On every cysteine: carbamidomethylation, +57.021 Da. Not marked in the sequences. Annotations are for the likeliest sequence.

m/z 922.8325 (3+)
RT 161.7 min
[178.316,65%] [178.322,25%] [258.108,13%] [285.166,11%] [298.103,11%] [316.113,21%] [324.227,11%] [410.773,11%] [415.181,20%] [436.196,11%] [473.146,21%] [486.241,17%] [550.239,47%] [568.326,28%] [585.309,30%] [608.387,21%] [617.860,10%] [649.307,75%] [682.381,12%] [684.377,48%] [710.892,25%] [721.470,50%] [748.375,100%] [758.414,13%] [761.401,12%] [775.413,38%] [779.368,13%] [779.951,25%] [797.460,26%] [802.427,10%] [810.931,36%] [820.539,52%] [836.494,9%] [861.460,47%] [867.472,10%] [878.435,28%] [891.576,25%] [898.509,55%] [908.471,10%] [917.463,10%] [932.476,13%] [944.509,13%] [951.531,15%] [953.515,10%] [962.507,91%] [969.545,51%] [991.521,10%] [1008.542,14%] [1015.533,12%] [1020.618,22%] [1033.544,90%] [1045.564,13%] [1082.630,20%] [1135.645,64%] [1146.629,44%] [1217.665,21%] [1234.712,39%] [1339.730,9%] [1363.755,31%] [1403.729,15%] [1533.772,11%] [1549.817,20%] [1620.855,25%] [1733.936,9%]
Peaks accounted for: 436.196 = y3; 550.239 = y4; 649.307 = y5; 748.375 = y6; 861.460 = y7; 962.507 = y8; 1033.544 = y9; 1146.629 = y10; 1217.665 = y11; 1403.729 = y13; 285.166 = b3; 608.387 = b6; 721.470 = b7; 820.539 = b8; 410.773 = b8²⁺; 891.576 = b9; 1020.618 = b10; 1135.645 = b11; 568.326 = b11²⁺; 1234.712 = b12; 617.860 = b12²⁺; 1363.755 = b13; 682.381 = b13²⁺; 710.892 = b14²⁺; 1549.817 = b15; 775.413 = b15²⁺; 1620.855 = b16; 810.931 = b16²⁺; 1733.936 = b17; 867.472 = b17²⁺; 953.515 = b19²⁺; 486.241 = y4-CH4SO; 585.309 = y5-CH4SO; 684.377 = y6-CH4SO; 797.460 = y7-CH4SO; 898.509 = y8-CH4SO; 969.545 = y9-CH4SO; 1015.533 = y9-H2O; 1082.630 = y10-CH4SO; 1339.730 = y13-CH4SO; 258.108 = internal GEA; 298.103 = internal AED-H2O; 316.113 = internal AED; 324.227 = internal PLL; 415.181 = internal VAED
Possible sequences:
- AGRPLLIVAEDVEGEALATLVVNNM[Oxidation]R (99%)
PTMs: oxidation on M25 | Formula: C119H204N34O39S | Matched intensity: 81% | Bond coverage: 19 of 25 | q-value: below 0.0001 | Measured neutral mass: 2765.476 Da | Residues whose order the peaks leave open: A1-R3, P4-L6, N24-R26

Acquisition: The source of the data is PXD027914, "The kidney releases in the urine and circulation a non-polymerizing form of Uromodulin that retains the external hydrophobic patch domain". Recorded for this sample: organism: Homo sapiens; method: Orbitrap Fusion Lumos, trypsin digest, EThcD. Digest: trypsin. Peptides were fragmented with HCD.